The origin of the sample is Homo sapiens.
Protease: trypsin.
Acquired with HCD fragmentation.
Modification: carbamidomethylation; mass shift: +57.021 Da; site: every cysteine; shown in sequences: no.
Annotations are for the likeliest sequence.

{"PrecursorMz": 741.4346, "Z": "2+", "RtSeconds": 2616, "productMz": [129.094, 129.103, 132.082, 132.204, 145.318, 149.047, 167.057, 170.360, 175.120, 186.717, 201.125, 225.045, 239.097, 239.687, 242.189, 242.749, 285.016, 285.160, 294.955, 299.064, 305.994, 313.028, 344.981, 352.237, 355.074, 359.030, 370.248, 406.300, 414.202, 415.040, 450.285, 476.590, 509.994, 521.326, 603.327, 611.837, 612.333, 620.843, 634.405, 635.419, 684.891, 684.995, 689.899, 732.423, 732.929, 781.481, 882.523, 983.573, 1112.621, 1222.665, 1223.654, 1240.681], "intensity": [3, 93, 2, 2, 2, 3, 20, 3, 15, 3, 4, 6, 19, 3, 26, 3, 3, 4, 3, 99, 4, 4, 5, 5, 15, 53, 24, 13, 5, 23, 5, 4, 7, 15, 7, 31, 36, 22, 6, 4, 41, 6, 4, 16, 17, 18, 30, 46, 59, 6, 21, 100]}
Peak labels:
175.120  y1 +R
450.285  y3 +FK
521.326  y4 +A
634.405  y5 +L
781.481  y6 +F
882.523  y7 +T
983.573  y8 +T
1112.621  y9 +E
1240.681  y10 +Q
620.843  y10 2+
684.891  y11 2+ +K
242.189  b2 +LK
370.248  b3 +Q
1222.665  y10-H2O
1223.654  y10-NH3
611.837  y10-H2O 2+
612.333  y10-NH3 2+
352.237  b3-H2O
732.423  prec-H2O 2+
732.929  prec-NH3 2+
Match: LKQETTFLAFKR - confident
Modified residues: none | Molecular formula: C69H112N18O18 | Precursor mass error: +9.7 ppm | Cleavages seen: 10 of 11 | Taxon: Homo sapiens | Residues the ladder does not order: F10-K11